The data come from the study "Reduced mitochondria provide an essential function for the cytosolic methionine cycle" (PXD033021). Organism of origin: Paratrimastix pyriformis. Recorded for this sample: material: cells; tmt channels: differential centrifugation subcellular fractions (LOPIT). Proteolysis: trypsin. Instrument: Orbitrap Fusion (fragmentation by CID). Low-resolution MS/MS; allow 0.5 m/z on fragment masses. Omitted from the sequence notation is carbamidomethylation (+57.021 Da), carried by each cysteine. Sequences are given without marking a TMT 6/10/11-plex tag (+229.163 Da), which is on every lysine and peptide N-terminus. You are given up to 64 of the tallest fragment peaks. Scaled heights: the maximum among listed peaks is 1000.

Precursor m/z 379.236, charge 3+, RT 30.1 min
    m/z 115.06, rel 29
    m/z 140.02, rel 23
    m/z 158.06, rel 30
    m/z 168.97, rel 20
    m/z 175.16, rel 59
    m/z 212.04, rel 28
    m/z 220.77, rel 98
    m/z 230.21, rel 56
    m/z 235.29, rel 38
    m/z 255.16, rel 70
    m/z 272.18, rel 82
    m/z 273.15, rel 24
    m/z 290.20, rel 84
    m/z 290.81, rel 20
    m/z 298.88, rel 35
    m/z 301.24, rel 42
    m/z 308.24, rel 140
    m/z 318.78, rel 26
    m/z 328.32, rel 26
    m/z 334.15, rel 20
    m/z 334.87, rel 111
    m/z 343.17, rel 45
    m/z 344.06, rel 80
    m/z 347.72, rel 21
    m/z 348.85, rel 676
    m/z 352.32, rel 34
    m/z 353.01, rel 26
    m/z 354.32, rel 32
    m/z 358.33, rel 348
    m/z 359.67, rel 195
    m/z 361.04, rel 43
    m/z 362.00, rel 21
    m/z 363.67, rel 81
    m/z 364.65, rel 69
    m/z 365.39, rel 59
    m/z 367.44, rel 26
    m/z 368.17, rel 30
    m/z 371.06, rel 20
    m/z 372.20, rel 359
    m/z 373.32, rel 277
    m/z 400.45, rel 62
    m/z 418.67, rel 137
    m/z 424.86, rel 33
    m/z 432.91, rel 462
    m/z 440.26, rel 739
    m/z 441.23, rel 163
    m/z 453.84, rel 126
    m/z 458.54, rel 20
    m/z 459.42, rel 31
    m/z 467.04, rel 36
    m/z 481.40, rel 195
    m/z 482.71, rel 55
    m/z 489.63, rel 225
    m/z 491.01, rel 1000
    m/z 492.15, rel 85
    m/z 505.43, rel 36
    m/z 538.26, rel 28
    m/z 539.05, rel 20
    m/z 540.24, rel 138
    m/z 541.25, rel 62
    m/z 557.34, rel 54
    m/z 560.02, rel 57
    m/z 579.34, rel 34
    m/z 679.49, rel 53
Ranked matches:
* AAPARPAPR: 0.99
Modifications: only the fixed ones | Chemical formula: C47[13C]4H87N16[15N]O12 | Theoretical neutral mass: 1134.6825 Da | Species: Paratrimastix pyriformis | Measured neutral mass: 1134.686 Da | Order not fixed by the main ion series: P3-A4
Ion assignments:
mz,ion
440.26,y4
348.85,b5^2
432.91,b7^2
372.20,b2
481.40,b8^2
540.24,b4
418.67,y8^2
220.77,y4^2
272.18,y2
541.25,b4 iso1
175.16,y1
343.17,y3
301.24,b1